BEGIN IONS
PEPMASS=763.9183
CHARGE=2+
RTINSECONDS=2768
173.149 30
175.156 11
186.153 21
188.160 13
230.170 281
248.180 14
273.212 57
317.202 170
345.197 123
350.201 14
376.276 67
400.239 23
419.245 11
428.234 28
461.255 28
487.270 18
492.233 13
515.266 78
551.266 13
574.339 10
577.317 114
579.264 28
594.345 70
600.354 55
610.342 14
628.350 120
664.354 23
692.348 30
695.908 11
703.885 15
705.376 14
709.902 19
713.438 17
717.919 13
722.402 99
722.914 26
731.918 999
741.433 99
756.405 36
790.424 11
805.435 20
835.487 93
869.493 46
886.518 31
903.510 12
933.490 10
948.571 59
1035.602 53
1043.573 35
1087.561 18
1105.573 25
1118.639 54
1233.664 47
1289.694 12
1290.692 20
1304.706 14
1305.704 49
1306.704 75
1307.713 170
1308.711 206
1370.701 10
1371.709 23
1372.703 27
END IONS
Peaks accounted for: 230.170 (whole tag), 317.202 (a1), 345.197 (b1), 376.276 (y1), 428.234 (b2-CH4SO), 492.233 (b2), 515.266 (b3-CH4SO), 551.266 (a3), 577.317 (y2-NH3), 579.264 (b3), 594.345 (y2), 628.350 (b4-CH4SO), 664.354 (a4), 692.348 (b4), 705.376 (y3-NH3), 722.402 (y3), 731.918 (precursor-CH4SO++), 741.433 (b5-CH4SO), 805.435 (b5), 835.487 (y4), 869.493 (b6-CH4SO), 933.490 (b6), 948.571 (y5), 1035.602 (y6), 1087.561 (b7-CH4SO), 1118.639 (y7-CH4SO)
Putative peptide: [TMT6plex]-DM[Oxidation]SIIQW[Dioxidation]K[TMT6plex]
Est. probability: 90%
Molecular formula: C62[13C]8H113N13[15N]2O20S | Calculated mass: 1525.8216 Da | Matched intensity: 69% | Bond coverage: 7 of 7 | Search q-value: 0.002 | From protein: Echinoderm microtubule-associated protein-like 4 (Eml4, A0A0G2K2Z0) | Protein positions: 867-874 | Order taken from the database: none

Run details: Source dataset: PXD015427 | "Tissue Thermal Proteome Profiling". Derived from Rattus norvegicus. Peptides were generated by digestion with trypsin. Measured on Q Exactive (HCD).